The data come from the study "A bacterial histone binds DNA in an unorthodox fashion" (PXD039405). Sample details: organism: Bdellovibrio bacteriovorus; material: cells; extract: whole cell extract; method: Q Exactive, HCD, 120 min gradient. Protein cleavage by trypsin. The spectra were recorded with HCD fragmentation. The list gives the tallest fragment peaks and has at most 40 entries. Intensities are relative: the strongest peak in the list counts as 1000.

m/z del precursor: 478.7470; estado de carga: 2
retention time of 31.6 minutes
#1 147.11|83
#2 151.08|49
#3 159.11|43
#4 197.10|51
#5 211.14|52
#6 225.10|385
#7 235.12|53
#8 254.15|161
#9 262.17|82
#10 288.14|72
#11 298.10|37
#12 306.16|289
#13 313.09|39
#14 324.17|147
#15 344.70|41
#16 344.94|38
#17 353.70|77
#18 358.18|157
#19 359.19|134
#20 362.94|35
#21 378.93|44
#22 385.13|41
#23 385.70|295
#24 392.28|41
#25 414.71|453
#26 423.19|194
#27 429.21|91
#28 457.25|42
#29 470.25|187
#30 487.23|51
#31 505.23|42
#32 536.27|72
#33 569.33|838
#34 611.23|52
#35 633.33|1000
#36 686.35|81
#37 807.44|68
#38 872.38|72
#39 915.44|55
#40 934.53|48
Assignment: VSHPLM(ox)EK 0.99
Modifications: oxidation on M6
Formula: C41H69N11O13S
Mass error: -0.3 ppm
Intensity explained: 59%
Cleavages seen: 6 of 7
Source protein: ATP synthase gamma chain (atpG, Q6MGM6)
Residues: 62-69
Organism: Bdellovibrio bacteriovorus
Observed mass: 955.479 Da
Stretches of unproven order: M6-E7
Matched peaks:
- 147.11: y_1
- 159.11: a_2
- 306.16: b_3-18
- 324.17: b_3
- 353.70: y_6-64^2+
- 358.18: internal PLM(ox)
- 359.19: y_3-64
- 385.70: y_6^2+
- 423.19: y_3
- 429.21: y_7^2+
- 536.27: y_4
- 569.33: y_5-64
- 633.33: y_5